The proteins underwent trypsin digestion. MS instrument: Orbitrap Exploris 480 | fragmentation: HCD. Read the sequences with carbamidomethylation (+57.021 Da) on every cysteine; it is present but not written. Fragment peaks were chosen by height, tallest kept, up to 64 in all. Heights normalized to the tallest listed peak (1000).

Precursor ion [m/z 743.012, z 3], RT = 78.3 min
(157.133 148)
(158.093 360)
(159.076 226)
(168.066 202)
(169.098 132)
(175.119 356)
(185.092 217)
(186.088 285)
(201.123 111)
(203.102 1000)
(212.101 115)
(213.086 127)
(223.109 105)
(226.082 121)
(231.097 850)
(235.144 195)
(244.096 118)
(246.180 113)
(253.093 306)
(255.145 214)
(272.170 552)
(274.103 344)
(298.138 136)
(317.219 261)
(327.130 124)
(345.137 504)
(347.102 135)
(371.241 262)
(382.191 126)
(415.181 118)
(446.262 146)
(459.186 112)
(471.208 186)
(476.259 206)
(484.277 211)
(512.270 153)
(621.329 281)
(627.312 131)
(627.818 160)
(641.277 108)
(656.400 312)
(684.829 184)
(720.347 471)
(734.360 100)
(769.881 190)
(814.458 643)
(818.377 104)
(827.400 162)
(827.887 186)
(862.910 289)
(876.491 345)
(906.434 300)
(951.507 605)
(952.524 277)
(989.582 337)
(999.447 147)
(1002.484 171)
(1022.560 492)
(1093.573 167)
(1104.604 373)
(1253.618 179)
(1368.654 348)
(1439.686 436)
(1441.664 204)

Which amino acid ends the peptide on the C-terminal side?
The residue is arginine (R).

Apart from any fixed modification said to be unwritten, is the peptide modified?
No, there is none to report.

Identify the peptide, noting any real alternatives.
TENASADVADCAAHASWVVPR [0.99]

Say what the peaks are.
y1-NH3+ (158.093), int. AS (159.076), y1+ (175.119), int. NA (186.088), a2+ (203.102), b2-H2O+ (213.086), b2+ (231.097), y2-NH3+ (255.145), y2+ (272.170), int. SAD (274.103), b3-H2O+ (327.130), b3+ (345.137), int. ADC (347.102), y3+ (371.241), y8++ (476.259), y11++ (627.312), y11++ isotope (627.818), y5+ (656.400), y12++ (684.829), y13++ (720.347), y14++ (769.881), y7+ (814.458), y15-H2O++ (818.377), y15++ (827.400), y16++ (862.910), y17++ (906.434), y8+ (951.507), y9+ (1022.560), y10+ (1093.573), y11+ (1253.618), y12+ (1368.654), y13+ (1439.686)

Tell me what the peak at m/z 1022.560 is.
m/z 1022.560 represents y9+, namely the last 9 residues (AHASWVVPR), charge 1+.

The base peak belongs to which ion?
That's a2+ at m/z 203.102, in other words the first 2 residues (TE), charge 1+, minus CO.